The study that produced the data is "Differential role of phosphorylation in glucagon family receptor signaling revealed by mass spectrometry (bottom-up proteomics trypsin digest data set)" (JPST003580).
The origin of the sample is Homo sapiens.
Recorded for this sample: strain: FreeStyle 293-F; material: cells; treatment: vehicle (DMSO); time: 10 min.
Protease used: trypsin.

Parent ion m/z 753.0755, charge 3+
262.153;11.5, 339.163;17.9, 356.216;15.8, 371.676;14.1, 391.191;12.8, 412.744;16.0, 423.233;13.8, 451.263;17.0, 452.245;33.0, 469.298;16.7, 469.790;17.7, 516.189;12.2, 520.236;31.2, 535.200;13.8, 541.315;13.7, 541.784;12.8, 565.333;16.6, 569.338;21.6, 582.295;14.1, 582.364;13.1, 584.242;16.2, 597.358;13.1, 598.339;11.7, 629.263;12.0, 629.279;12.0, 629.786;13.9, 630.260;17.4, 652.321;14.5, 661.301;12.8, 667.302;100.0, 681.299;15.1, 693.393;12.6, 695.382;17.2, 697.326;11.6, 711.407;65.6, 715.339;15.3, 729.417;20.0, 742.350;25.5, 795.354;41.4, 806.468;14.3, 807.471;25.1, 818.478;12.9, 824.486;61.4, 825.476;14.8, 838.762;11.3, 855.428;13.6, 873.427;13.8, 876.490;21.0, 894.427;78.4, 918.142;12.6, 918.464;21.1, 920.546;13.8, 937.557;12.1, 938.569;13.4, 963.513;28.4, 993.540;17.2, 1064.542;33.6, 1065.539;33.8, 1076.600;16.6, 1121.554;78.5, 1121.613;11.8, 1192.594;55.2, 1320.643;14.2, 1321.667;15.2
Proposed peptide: QQVLLELLQAGGIVQFEESR
Est. probability: 0.99
Modified residues: none; Share of listed intensity explained: 59%; Backbone bonds with an ion: 13 of 19; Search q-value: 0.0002; Protein: Vacuolar protein sorting-associated protein 8 homolog (VPS8, Q8N3P4); Residues: 876-895; Taxon: Homo sapiens
Peak assignments: 262.153 is y2, 339.163 is b3-NH3, 356.216 is LLE internal, 391.191 is y3, 451.263 is b4-H2O, 452.245 is b4-NH3, 469.298 is LLEL internal, 520.236 is y4, 565.333 is b5-NH3, 582.364 is b5, 652.321 is y12-NH3 2+, 667.302 is y5, 693.393 is b6-H2O, 711.407 is b6, 795.354 is y6, 806.468 is b7-H2O, 807.471 is b7-NH3, 824.486 is b7, 894.427 is y7, 920.546 is b8-NH3, 937.557 is b8, 1064.542 is y9, 1065.539 is y9 isotope, 1121.554 is y10, 1192.594 is y11, 1320.643 is y12